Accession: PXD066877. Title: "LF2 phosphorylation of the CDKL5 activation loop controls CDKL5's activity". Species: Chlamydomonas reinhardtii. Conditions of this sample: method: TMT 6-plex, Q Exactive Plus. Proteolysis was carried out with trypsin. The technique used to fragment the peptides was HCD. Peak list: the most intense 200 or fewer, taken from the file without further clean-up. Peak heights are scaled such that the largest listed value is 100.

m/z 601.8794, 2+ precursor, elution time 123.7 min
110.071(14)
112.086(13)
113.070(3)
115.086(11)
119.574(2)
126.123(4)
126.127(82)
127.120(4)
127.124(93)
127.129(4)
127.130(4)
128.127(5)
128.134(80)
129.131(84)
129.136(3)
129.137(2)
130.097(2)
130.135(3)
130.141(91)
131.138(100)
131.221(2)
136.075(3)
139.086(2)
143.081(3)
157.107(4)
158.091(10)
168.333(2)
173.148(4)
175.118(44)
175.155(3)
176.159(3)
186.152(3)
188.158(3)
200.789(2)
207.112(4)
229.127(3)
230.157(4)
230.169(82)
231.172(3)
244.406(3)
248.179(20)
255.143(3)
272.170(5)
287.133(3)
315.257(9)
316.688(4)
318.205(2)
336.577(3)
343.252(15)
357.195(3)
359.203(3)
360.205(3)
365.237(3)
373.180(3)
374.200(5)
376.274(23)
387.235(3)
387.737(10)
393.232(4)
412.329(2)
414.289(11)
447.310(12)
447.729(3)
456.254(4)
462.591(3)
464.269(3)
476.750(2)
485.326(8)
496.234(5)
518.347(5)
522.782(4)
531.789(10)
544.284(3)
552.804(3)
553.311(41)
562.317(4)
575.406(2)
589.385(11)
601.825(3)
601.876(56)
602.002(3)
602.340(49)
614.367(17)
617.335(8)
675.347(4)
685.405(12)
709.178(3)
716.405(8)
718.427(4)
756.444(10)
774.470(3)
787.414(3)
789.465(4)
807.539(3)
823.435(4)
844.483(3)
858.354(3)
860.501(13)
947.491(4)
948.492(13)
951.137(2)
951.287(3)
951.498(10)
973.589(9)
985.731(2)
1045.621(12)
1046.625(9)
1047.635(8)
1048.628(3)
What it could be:
* [TMT6plex]-LAAEAAAK[TMT6plex] - 99%
Modifications: a TMT 6/10/11-plex tag on the N-terminus and a TMT 6/10/11-plex tag on K8
Elemental formula: C48[13C]8H97N11[15N]2O15
Calculated mass: 1201.7436 Da
Mass error: +0.5 ppm
Matched intensity: 64%
Bonds covered: 7 of 7
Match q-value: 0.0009
From protein: Uncharacterized protein (CHLRE_11g482001v5, A0A2K3D8S7)
Position in protein: 255-262
Residues the ladder does not order: none
Annotated peaks:
* 131.138 = reporter ion
* 127.124 = reporter ion
* 130.141 = reporter ion
* 129.131 = reporter ion
* 126.127 = reporter ion
* 230.169 = cleaved tag
* 128.134 = reporter ion
* 601.876 = prec++
* 376.274 = y1
* 614.367 = b4
* 343.252 = b1
* 860.501 = y7
* 685.405 = b5
* 447.310 = y2
* 414.289 = b2
* 589.385 = y4
* 756.444 = b6
* 315.257 = a1
* 485.326 = b3
* 518.347 = y3
* 128.127 = reporter ion
* 127.129 = reporter ion
* 127.130 = reporter ion
* 789.465 = y6
* 126.123 = reporter ion
* 127.120 = reporter ion
* 718.427 = y5
* 129.136 = reporter ion
* 130.135 = reporter ion
* 231.172 = cleaved tag isotope
* 129.137 = reporter ion